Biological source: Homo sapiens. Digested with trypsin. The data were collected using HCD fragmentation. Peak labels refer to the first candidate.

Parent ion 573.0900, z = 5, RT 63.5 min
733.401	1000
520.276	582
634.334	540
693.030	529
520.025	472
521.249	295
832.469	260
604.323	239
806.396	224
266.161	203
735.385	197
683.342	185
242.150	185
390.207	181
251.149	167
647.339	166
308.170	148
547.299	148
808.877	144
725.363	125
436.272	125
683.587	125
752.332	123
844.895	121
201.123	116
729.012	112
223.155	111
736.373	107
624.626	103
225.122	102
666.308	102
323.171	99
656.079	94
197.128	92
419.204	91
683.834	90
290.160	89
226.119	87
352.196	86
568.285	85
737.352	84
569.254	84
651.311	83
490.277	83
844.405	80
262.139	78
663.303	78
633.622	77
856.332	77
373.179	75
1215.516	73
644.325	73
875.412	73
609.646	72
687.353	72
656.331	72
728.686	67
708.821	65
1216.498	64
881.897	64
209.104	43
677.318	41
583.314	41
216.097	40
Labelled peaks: 225.12 -> b2-17 | 242.15 -> b2 | 308.17 -> int. GLH | 373.18 -> y3-17 | 390.21 -> y3 | 521.25 -> y4 | 568.29 -> int. PVYHA | 634.33 -> y5 | 651.31 -> y11(2+) | 663.30 -> y17(3+) | 708.82 -> y12(2+) | 728.69 -> y19(3+) | 733.40 -> y6 | 752.33 -> y13(2+) | 808.88 -> y14(2+) | 832.47 -> y7 | 844.41 -> y15(2+)
Peptide call: LQGLHKPVYHALSDC[+57.0215]GDHVVIMNTR as its M+1 isotope
Confidence: good
Runners-up: LQ[+0.9840]GLHKPVYHALSDC[+57.0215]GDHVVIMNTR (speculative)
Deamidation and a 13C precursor both add about 1 Da.
Mods: carbamidomethylation on C15
Chemical formula: C124H198N38O36S2
Calculated monoisotopic mass: 2859.4272 Da
Backbone bonds with an ion: 13 of 24
From protein: Large ribosomal subunit protein uL13m (MRPL13, Q9BYD1)
Position in protein: 39-63
Taxon: Homo sapiens
Order not shown by the fragments: L1-Q2, G3-K6, P7-V8, Y9-H10, C15-H18, N23-R25